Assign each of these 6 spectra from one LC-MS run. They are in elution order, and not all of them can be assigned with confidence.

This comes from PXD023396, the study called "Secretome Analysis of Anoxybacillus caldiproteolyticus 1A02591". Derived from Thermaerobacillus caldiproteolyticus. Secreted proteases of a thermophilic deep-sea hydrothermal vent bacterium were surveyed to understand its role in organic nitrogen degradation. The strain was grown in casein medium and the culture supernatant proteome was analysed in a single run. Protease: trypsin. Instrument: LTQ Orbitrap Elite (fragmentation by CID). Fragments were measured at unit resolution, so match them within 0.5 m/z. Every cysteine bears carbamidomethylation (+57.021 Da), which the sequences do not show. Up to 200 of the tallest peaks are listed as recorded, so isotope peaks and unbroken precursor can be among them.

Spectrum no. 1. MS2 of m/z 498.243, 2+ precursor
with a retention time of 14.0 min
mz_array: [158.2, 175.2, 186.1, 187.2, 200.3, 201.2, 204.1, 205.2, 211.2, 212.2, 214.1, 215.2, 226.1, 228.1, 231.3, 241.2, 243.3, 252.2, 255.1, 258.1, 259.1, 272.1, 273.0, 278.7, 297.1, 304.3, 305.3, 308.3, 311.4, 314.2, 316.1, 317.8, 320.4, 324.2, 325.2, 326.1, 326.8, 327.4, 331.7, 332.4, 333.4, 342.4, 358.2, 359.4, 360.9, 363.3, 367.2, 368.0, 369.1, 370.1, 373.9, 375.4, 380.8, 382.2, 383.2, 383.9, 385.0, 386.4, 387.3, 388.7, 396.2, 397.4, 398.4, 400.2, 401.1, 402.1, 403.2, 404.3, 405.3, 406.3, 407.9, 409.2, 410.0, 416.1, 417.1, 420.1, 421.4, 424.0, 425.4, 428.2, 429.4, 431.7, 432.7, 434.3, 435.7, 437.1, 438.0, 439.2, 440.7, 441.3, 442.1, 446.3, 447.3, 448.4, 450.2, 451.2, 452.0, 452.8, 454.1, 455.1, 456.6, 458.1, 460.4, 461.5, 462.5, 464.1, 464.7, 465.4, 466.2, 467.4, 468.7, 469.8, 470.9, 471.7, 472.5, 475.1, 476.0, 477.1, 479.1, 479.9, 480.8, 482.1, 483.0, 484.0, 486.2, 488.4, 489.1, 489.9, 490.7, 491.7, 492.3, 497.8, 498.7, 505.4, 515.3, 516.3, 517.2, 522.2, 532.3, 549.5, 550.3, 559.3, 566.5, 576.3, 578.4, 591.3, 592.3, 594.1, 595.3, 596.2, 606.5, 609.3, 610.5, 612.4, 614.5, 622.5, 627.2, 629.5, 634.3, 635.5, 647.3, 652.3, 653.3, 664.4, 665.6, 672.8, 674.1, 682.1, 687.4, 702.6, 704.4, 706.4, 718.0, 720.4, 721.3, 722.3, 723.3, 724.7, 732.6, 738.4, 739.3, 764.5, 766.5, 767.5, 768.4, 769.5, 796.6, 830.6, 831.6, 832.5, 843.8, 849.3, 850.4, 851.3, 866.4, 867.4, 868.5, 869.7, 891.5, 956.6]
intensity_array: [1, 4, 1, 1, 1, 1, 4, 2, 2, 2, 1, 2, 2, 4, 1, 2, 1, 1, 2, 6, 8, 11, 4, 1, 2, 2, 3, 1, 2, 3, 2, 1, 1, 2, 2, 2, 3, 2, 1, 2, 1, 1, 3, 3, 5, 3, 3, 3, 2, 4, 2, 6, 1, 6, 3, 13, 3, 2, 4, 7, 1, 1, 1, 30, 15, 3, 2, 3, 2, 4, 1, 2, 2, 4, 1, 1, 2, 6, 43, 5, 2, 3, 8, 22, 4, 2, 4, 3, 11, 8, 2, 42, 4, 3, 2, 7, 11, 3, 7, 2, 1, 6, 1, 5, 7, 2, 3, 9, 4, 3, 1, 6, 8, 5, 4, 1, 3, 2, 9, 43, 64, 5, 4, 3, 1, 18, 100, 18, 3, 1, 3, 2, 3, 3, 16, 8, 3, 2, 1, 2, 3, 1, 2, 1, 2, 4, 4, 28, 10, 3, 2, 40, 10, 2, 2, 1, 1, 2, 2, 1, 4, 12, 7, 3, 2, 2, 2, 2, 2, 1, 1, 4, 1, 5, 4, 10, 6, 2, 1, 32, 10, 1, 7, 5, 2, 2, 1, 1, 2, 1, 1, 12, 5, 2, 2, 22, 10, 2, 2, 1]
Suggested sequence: GAEEYNKGK 98%
Matched peaks: 204.1 y2, 258.1 b3, 314.2 y3-H2O, 425.4 b8²⁺ or y7-H2O²⁺, 434.3 y7²⁺, 446.3 y4, 447.3 y4 13C, 489.1 parent-H2O²⁺, 550.3 b5, 609.3 y5, 610.5 y5 13C, 647.3 b6-NH3, 720.4 y6-H2O, 738.4 y6, 739.3 y6 13C, 849.3 b8, 867.4 y7, 868.5 y7 13C

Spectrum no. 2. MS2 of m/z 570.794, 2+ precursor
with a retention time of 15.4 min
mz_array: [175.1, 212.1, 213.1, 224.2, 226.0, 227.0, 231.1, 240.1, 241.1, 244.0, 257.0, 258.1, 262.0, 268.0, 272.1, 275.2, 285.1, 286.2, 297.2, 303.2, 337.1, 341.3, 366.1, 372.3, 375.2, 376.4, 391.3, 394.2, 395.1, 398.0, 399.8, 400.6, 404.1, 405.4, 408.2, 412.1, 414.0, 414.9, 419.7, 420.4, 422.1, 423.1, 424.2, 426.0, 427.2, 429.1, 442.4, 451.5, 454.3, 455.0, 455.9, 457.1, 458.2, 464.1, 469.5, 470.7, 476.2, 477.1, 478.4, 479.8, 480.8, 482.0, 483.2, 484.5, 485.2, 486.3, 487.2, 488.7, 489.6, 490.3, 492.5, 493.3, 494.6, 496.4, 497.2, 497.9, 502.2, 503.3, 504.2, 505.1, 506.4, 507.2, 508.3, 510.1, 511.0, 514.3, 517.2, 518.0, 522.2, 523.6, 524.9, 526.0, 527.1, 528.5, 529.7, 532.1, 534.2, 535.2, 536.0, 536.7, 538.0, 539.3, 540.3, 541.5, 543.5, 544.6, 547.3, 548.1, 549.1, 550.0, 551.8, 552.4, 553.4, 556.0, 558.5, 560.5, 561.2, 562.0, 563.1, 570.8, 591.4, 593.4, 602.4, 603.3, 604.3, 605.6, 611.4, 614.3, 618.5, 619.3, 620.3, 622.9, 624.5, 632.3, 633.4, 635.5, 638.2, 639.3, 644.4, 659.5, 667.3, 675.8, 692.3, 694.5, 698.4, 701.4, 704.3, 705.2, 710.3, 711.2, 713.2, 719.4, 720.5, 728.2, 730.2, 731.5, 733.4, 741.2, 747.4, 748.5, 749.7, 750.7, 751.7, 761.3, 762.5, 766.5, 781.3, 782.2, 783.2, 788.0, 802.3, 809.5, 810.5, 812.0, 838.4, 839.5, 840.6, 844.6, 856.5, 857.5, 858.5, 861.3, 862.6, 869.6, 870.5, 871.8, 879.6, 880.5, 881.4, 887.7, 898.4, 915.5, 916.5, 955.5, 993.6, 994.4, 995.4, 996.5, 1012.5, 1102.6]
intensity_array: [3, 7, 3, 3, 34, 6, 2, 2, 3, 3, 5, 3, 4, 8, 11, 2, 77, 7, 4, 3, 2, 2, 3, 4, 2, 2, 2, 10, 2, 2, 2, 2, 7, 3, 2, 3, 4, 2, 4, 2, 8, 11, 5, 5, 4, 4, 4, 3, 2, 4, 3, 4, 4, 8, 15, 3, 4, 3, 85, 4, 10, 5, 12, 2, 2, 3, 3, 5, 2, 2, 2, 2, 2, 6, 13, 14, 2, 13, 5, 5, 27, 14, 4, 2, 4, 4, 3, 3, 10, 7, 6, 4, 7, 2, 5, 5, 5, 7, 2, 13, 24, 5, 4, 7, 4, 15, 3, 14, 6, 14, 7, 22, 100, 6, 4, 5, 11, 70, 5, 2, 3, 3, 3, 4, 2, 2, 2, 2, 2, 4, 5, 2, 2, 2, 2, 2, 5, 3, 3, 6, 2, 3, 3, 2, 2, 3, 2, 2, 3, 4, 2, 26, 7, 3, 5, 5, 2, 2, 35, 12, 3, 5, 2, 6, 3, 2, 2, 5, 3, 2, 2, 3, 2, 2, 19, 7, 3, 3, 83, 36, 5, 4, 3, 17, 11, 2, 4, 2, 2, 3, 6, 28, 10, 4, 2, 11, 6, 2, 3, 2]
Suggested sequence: FHHSEKLDK 85%
Matched peaks: 285.1 b2, 375.2 y3, 394.2 a3, 404.1 b3-H2O, 422.1 b3, 497.2 y8²⁺, 503.3 y4, 504.2 y4 13C, 562.0 parent-H2O²⁺, 632.3 y5, 638.2 b5, 719.4 y6, 720.5 y6 13C, 838.4 y7-H2O, 839.5 y7-H2O 13C, 856.5 y7, 857.5 y7 13C, 994.4 b8, 995.4 b8 13C

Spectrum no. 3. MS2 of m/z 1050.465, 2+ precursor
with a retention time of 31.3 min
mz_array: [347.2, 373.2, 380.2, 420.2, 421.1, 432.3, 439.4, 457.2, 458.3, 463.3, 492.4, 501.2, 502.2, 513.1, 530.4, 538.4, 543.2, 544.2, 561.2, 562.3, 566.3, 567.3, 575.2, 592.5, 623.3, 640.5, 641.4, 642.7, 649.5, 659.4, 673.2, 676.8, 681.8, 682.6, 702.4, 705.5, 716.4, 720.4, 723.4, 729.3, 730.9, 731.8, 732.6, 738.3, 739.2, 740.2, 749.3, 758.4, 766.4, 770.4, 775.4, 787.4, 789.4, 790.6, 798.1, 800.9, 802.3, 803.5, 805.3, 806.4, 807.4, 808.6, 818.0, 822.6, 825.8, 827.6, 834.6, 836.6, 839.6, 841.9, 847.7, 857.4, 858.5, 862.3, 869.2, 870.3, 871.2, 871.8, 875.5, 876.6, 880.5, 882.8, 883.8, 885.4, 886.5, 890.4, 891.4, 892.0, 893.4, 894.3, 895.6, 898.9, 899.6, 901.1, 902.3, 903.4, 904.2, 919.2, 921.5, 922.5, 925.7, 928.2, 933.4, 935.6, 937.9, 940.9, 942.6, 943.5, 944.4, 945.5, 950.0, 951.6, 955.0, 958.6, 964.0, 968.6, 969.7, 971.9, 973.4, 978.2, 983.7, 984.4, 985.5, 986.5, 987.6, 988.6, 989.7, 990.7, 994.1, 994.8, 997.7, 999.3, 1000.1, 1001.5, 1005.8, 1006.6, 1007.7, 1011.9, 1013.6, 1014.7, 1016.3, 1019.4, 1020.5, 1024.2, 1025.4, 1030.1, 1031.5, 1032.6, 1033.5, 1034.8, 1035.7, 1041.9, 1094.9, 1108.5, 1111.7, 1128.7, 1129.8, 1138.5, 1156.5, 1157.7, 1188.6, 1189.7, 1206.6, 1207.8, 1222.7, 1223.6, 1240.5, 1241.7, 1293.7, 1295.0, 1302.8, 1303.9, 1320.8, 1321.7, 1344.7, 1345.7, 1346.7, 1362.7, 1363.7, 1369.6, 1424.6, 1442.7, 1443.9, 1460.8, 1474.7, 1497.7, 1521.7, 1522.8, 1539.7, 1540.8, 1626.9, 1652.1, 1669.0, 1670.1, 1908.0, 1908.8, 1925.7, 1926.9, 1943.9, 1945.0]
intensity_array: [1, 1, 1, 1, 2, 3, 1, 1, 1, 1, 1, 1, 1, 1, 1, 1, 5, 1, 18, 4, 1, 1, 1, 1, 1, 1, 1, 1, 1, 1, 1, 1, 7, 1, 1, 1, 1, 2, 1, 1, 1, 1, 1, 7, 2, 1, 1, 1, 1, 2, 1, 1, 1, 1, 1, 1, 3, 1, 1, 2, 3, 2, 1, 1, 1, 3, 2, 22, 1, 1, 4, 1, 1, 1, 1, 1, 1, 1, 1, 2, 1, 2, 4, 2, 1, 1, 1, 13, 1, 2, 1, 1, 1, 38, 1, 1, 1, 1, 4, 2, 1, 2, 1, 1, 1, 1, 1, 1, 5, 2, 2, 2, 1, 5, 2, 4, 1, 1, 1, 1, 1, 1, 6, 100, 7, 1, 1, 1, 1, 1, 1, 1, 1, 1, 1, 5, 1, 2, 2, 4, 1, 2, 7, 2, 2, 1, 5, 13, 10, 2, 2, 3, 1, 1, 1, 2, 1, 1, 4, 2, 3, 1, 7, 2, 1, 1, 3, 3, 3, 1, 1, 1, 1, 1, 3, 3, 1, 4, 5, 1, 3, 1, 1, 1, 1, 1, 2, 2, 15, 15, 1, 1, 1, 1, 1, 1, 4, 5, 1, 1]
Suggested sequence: LADEHGDRYVHMDEQER 99%
Matched peaks: 432.3 y3, 543.2 y4-H2O, 544.2 y4-H2O 13C, 561.2 y4, 562.3 y4 13C, 681.8 y10²⁺, 738.3 b7, 739.2 b7 13C, 770.4 b13²⁺, 807.4 y6, 836.6 y13²⁺, 892.0 y14-H2O²⁺, 894.3 b8, 901.1 y14²⁺, 944.4 y7, 945.5 y7 13C, 958.6 y15²⁺, 1025.4 y8-H2O, 1156.5 b10, 1188.6 y9-H2O, 1189.7 y9-H2O 13C, 1206.6 y9, 1293.7 b11, 1344.7 y10-H2O, 1362.7 y10, 1363.7 y10 13C, 1424.6 b12, 1521.7 b13-H2O, 1522.8 b13-NH3, 1539.7 b13, 1540.8 b13 13C

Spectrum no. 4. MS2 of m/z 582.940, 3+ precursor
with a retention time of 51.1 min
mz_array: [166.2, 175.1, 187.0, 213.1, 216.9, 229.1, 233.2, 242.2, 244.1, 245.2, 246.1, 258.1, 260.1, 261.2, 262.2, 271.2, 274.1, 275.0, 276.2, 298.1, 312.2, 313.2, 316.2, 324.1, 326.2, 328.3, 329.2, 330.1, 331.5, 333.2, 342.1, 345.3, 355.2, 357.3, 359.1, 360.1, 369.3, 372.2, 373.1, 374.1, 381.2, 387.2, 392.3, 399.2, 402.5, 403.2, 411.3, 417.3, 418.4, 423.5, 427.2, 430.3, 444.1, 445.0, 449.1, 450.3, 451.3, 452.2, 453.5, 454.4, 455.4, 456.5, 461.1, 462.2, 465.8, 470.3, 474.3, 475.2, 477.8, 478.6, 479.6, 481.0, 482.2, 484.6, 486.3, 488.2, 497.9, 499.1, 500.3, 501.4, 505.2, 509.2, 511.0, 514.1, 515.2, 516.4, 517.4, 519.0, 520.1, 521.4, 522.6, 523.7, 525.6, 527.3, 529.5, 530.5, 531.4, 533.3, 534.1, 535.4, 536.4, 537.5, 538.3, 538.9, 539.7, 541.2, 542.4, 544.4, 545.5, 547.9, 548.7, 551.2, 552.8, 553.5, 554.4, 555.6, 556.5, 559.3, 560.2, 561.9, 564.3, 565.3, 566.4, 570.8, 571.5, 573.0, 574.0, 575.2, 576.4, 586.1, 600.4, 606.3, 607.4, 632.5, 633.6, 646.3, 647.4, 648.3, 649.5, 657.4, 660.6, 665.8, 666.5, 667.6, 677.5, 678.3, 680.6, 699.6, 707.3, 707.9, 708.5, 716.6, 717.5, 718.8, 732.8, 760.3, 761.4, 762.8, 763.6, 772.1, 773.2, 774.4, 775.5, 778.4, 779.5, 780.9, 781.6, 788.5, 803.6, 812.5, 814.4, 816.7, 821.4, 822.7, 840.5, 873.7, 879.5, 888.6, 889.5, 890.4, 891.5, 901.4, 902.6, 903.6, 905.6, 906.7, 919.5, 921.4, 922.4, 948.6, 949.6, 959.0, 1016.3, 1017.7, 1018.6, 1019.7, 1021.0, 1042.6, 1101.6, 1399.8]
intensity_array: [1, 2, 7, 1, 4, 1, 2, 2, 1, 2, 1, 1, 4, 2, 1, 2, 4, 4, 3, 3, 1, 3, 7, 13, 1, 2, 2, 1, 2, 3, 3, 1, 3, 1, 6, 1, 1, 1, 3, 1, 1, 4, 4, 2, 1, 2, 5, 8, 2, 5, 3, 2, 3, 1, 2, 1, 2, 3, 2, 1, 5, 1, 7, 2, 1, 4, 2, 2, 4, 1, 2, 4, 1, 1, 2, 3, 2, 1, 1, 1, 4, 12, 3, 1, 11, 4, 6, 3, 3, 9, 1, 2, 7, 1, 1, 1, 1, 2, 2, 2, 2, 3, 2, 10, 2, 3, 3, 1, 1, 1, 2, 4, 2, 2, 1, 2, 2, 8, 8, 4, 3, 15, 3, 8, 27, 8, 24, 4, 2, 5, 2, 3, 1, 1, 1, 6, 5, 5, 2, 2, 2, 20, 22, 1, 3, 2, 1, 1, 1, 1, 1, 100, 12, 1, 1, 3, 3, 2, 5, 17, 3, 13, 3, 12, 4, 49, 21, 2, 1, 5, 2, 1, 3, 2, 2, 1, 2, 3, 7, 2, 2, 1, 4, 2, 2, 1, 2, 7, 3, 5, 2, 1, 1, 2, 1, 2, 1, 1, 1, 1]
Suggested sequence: DAETCPIDTNLADRR 98%
Matched peaks: 316.2 b3, 417.3 b4, 418.4 b4 13C, 423.5 y7²⁺, 515.2 y13-H2O³⁺, 517.4 y4, 521.4 y13³⁺, 537.5 y9²⁺, 538.9 y14-H2O³⁺, 559.3 b10²⁺ or b5-H2O, 586.1 y10²⁺, 665.8 y11²⁺, 716.6 y12²⁺, 772.1 y13-H2O²⁺, 780.9 y13²⁺, 902.6 b8, 903.6 b8 13C

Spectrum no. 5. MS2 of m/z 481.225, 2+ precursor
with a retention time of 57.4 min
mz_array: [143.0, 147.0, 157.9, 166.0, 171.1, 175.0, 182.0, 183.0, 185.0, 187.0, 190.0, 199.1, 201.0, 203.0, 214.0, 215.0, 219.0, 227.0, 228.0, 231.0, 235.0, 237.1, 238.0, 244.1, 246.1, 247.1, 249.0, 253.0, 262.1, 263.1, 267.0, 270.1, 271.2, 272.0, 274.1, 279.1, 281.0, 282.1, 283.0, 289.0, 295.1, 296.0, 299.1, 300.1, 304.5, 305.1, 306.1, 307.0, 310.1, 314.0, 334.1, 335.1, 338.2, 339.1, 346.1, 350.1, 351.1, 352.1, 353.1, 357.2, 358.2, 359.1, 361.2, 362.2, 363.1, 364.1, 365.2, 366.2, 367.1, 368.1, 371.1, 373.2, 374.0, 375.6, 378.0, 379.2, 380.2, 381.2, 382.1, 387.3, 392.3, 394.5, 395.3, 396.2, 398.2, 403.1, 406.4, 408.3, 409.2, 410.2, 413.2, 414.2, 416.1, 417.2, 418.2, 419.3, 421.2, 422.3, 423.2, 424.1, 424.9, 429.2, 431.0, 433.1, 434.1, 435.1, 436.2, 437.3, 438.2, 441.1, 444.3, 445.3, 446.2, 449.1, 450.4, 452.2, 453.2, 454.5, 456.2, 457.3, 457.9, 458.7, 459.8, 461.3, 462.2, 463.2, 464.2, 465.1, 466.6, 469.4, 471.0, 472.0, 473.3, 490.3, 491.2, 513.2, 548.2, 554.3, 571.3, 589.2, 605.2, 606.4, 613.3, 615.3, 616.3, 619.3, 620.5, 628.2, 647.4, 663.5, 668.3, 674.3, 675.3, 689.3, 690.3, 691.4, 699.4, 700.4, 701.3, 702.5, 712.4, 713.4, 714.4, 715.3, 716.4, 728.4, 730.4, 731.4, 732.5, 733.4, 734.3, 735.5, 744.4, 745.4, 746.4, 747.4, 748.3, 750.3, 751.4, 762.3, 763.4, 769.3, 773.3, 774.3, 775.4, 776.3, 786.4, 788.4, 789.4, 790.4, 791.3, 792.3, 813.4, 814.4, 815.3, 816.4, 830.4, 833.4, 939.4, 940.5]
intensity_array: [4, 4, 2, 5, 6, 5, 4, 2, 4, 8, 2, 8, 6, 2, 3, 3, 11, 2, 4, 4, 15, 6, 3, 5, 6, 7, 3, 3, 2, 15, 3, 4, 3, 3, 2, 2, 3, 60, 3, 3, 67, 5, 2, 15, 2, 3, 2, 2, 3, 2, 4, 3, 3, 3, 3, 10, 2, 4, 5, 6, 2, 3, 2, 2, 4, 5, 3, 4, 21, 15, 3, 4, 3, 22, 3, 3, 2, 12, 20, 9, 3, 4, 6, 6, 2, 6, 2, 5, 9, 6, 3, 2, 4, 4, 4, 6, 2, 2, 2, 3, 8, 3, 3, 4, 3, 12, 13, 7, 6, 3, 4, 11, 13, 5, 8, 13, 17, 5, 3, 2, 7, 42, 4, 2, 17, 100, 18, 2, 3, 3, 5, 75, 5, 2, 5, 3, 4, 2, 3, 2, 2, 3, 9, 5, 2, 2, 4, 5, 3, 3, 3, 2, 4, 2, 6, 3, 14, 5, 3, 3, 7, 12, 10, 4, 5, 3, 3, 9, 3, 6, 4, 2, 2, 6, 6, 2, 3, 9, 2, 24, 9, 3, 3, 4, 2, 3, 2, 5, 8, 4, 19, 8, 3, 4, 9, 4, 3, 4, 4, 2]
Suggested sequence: unknown

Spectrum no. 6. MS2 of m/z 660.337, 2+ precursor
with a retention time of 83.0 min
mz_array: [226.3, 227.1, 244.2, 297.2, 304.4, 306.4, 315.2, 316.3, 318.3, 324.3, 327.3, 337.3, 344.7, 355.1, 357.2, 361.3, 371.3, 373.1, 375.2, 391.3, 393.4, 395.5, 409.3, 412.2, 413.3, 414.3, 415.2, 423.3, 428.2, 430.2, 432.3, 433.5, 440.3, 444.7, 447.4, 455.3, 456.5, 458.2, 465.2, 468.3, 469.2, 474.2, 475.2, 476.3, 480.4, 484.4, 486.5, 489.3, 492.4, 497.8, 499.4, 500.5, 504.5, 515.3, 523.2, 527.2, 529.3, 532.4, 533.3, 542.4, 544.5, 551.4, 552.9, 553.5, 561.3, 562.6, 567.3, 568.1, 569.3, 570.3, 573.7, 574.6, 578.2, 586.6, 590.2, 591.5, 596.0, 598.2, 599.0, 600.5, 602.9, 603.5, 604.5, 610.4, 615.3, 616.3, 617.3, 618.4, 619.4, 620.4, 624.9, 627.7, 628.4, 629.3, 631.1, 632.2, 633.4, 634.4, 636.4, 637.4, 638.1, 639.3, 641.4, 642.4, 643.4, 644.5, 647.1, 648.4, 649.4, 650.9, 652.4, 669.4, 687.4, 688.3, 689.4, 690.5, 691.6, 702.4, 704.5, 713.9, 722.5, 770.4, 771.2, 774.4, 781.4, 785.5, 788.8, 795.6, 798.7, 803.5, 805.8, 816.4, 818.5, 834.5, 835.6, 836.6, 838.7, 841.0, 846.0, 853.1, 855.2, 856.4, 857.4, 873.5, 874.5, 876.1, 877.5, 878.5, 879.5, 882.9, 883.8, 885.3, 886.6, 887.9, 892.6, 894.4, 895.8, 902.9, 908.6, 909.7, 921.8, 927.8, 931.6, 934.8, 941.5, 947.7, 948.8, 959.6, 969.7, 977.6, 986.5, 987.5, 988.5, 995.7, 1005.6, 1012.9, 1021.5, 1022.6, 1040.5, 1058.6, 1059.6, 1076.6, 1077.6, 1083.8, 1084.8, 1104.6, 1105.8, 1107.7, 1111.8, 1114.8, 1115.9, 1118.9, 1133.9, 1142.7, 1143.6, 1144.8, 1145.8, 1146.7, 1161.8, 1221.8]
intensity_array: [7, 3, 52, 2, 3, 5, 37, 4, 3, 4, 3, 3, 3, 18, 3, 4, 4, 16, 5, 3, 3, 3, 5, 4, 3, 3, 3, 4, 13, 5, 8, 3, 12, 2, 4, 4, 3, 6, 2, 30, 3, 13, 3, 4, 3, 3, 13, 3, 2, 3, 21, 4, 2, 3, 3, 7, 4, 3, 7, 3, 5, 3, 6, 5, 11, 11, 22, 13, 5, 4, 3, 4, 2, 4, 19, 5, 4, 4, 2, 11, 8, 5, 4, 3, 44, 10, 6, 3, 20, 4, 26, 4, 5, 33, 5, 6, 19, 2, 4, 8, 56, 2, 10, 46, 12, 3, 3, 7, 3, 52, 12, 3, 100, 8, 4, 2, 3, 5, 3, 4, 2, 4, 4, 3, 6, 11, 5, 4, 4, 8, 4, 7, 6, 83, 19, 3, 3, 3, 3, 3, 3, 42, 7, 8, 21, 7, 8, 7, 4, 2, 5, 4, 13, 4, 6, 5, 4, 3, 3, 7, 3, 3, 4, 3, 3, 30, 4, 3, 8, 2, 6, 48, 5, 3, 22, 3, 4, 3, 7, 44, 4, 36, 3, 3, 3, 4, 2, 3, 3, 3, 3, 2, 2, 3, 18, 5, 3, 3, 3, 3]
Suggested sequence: EGWLM[Oxidation]STALAPK 99%
Matched peaks: 244.2 y2, 315.2 y3, 355.1 b3-H2O, 373.1 b3, 428.2 y4, 468.3 b4-H2O, 469.2 b4-H2O 13C, 474.2 y9²⁺, 486.5 b4, 499.4 y5, 500.5 y5 13C, 567.3 y10²⁺, 600.5 y6, 615.3 b5-H2O, 616.3 b5-H2O 13C, 633.4 b5, 634.4 b5 13C, 650.9 parent-H2O²⁺, 687.4 y7, 688.3 y7 13C, 834.5 y8, 835.6 y8 13C, 874.5 b8-H2O, 947.7 y9, 948.8 y9 13C, 987.5 b9-H2O, 988.5 b9-H2O 13C, 1005.6 b9, 1058.6 b10-H2O, 1059.6 b10-H2O 13C, 1076.6 b10, 1077.6 b10 13C